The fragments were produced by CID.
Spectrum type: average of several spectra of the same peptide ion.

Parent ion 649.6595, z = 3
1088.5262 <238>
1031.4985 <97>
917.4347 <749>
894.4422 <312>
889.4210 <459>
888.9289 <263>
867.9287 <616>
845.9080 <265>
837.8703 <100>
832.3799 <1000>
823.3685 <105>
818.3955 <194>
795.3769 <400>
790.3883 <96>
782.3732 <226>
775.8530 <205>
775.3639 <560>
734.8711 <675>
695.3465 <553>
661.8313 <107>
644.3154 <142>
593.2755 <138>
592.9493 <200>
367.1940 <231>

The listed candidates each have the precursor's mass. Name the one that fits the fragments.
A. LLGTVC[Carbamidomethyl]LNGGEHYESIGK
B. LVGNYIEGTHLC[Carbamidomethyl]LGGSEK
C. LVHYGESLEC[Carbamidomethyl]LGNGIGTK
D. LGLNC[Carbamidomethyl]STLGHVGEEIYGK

D.

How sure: 0.99
Peak annotations:
- 367.1940: y3
- 795.3769: y7
- 894.4422: y8
- 1031.4985: y9
- 1088.5262: y10
- 695.3465: y13(2+)
- 775.3639: y14(2+)
- 832.3799: y15(2+)
- 888.9289: y16(2+)
- 592.9493: y16(3+)
- 917.4347: y17(2+)
- 823.3685: y15-H2O(2+)
- 782.3732: b15-NH3(2+)
- 593.2755: y16(3+) isotope
- 775.8530: y14(2+) isotope
- 889.4210: y16(2+) isotope